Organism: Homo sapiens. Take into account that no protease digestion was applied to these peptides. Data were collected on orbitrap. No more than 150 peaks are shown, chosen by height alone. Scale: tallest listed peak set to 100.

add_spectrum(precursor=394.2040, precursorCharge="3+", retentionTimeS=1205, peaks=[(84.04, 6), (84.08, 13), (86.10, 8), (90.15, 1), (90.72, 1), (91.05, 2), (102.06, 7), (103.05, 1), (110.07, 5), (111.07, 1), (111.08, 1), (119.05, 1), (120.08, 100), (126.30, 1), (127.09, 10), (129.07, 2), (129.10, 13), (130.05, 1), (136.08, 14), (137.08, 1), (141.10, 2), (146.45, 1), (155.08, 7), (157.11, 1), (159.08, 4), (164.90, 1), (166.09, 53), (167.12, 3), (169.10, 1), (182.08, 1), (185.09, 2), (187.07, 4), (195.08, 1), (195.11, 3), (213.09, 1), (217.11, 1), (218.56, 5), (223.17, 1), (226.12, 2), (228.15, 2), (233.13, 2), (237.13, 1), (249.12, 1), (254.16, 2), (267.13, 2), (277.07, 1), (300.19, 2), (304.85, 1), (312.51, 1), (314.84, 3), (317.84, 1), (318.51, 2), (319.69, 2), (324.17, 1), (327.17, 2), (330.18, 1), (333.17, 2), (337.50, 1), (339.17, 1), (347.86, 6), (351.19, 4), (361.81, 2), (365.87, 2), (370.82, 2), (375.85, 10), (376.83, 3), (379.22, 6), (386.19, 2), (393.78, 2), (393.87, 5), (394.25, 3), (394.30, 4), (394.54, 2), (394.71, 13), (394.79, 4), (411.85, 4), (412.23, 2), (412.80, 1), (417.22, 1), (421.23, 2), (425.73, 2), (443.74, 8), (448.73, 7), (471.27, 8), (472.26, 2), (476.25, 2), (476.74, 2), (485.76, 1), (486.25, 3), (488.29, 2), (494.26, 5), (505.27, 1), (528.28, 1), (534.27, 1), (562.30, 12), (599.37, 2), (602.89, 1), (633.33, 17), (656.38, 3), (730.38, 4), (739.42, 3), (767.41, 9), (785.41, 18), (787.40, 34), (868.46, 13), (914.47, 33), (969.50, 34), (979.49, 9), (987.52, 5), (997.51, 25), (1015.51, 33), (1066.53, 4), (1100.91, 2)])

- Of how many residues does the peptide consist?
  10 residues.

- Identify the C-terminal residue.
  It is phenylalanine (F).

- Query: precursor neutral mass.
  (m/z − 1.00728) × 3 = 1179.590 Da.

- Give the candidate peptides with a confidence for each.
  1. RAKDKGEETF | 0.99

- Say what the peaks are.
  immonium K-NH3 at 84.08, immonium E at 102.06, immonium F at 120.08, GE-CO internal at 159.08, y(1) at 166.09, GE internal at 187.07, b(2) at 228.15, y(2)-H2O at 249.12, y(2) at 267.13, b(5)++ at 300.19, b(6)-H2O++ at 319.69, b(8)-H2O++ at 448.73, b(4) at 471.27, b(5) at 599.37, b(6) at 656.38, b(7)-H2O at 767.41, b(8) at 914.47, a(9) at 987.52, b(9)-H2O at 997.51, b(9) at 1015.51

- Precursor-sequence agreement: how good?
  Taking 394.2034 as the calculated m/z, the error equals +1.5 ppm.